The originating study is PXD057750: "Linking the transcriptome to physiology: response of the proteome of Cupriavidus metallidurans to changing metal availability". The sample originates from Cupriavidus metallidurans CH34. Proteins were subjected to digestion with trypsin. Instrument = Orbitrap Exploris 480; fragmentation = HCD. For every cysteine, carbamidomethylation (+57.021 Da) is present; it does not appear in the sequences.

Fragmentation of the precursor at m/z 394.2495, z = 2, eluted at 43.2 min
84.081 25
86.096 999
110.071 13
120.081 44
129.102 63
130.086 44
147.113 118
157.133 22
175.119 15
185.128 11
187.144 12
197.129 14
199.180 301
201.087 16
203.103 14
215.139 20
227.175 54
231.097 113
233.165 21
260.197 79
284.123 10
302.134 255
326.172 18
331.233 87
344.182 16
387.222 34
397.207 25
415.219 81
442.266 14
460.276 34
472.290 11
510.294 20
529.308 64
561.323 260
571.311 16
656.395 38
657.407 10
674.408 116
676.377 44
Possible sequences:
  LLTEAIK, probability 99%
Modified residues: none
Chemical formula: C36H66N8O11
Calculated mass: 786.4851 Da
Precursor mass error: -0.8 ppm
From protein: C-terminal processing peptidase (ctpA, Q1LRU0)
Residues: 64-70
Taxon: Cupriavidus metallidurans
Neutral mass: 786.484 Da
Order taken from the database: none
Marked peaks: 84.081 is imm(K-NH3) | 86.096 is imm(L/I) | 129.102 is y1-H2O | 130.086 is y1-NH3 | 147.113 is y1 | 157.133 is internal AI-CO | 185.128 is internal AI | 187.144 is internal LT-CO | 197.129 is internal LT-H2O | 199.180 is a2 | 201.087 is internal EA | 203.103 is internal TE-CO | 215.139 is internal LT | 227.175 is b2 | 231.097 is internal TE | 260.197 is y2 | 284.123 is internal TEA-H2O | 302.134 is internal TEA | 326.172 is internal LTE-H2O | 331.233 is y3 | 344.182 is internal LTE | 415.219 is internal LTEA | 442.266 is y4-H2O | 460.276 is y4 | 510.294 is b5-H2O | 561.323 is y5 | 656.395 is y6-H2O | 674.408 is y6